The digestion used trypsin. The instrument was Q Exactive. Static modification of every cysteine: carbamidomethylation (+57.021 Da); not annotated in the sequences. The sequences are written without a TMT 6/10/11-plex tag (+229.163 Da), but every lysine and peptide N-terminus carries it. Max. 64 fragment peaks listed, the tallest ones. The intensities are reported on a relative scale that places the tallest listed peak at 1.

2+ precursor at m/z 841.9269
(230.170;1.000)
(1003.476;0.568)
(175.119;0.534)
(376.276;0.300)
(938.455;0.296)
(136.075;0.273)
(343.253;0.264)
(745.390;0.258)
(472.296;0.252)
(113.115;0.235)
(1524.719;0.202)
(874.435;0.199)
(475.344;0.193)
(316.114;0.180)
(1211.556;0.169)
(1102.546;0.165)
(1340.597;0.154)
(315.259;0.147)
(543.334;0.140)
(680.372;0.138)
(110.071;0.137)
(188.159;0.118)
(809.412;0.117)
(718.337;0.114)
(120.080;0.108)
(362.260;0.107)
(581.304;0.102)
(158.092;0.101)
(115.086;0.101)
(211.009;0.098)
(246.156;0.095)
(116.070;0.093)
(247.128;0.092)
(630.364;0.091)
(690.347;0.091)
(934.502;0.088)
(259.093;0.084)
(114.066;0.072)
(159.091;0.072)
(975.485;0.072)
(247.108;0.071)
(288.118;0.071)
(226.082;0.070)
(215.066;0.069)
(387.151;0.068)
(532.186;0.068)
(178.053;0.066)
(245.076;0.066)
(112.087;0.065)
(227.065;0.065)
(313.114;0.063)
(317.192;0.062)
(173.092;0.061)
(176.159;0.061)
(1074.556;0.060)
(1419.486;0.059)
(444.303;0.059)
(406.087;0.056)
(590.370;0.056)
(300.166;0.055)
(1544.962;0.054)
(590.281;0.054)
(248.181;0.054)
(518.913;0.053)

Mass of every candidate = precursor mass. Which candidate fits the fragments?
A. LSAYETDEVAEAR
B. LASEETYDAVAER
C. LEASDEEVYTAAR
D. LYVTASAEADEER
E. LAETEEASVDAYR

LEASDEEVYTAAR, option C. The counts of b and y ions that match are 4 for A, 4 for B, 17 for C, 3 for D and 4 for E.

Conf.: 99%
Peak identities: 112.087 imm. R-NH3; 136.075 imm. Y; 158.092 y1-NH3; 173.092 int. TA; 175.119 y1; 227.065 int. DE-H2O; 230.170 tag ion; 245.076 int. DE; 246.156 y2; 259.093 int. EE; 288.118 int. EAS; 300.166 y3-NH3; 315.259 a1; 317.192 y3; 343.253 b1; 444.303 a2; 472.296 b2; 543.334 b3; 581.304 y5; 630.364 b4; 680.372 y6; 745.390 b5; 809.412 y7; 874.435 b6; 938.455 y8; 975.485 a7; 1003.476 b7; 1074.556 a8; 1102.546 b8; 1211.556 y11; 1340.597 y12